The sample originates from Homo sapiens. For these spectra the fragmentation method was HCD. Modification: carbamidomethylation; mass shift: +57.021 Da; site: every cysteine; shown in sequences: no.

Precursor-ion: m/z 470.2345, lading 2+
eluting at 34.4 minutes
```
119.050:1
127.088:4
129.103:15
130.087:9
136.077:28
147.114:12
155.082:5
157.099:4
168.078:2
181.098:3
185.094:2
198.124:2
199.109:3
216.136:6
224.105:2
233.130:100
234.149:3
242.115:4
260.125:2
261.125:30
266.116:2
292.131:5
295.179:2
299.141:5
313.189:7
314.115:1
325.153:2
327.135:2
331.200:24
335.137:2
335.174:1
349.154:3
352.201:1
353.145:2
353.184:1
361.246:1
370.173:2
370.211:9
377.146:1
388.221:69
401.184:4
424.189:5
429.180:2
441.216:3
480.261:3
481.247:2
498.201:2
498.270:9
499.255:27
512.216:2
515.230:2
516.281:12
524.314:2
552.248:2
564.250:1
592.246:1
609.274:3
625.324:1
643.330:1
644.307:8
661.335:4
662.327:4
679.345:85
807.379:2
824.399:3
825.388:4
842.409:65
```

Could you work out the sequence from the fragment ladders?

The precursor ion at m/z 470.2345 carries charge 2+, so its neutral mass is 938.454 Da.

y-ion ladder, read starting at the C-terminus, from H2O plus a proton (19.018):
y1 147.114: +128.096 = K
y2 234.149: +87.035 = S
y3 331.200: +97.051 = P
y4 388.221: +57.021 = G
y5 516.281: +128.060 = Q
y6 679.345: +163.064 = Y
y7 842.409: +163.064 = Y
End of the y ladder to MH+: 97.05 = P

Start at 1.007 (a proton) and follow the b series from the N-terminus:
b2 261.125: +260.118 = a gap that could be L/I + M(+15.99), or P + Y
b3 424.189: +163.064 = Y
b4 552.248: +128.059 = Q
b5 609.274: +57.026 = G
Last b ion to MH+ minus water: 312.18 = a stretch that the mass alone does not identify

The matched sequence, PYYQGPSK, has a theoretical mass of 938.450 Da.

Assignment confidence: very high
Peaks accounted for:
ion	m/z
a2+	233.130
y6+	679.345
y4+	388.221
y7+	842.409
b2+	261.125
immonium Y	136.077
y5-NH3+	499.255
y3+	331.200
y1-H2O+	129.103
y1+	147.114
y5+	516.281
y1-NH3+	130.087
y4-H2O+	370.211
y5-H2O+	498.270
y3-H2O+	313.189
y2-H2O+	216.136
YQ internal	292.131
YY-CO internal	299.141
b3+	424.189
GP internal	155.082
y6-H2O+	661.335
GPS internal	242.115
GP-CO internal	127.088
y7-NH3+	825.388
PS-CO internal	157.099
y2+	234.149
y7-H2O+	824.399
YQG internal	349.154
b5+	609.274
QGPS internal	370.173
b4+	552.248
PS internal	185.094
YYQG internal	512.216
GPS-H2O internal	224.105
YY internal	327.135
b5-NH3+	592.246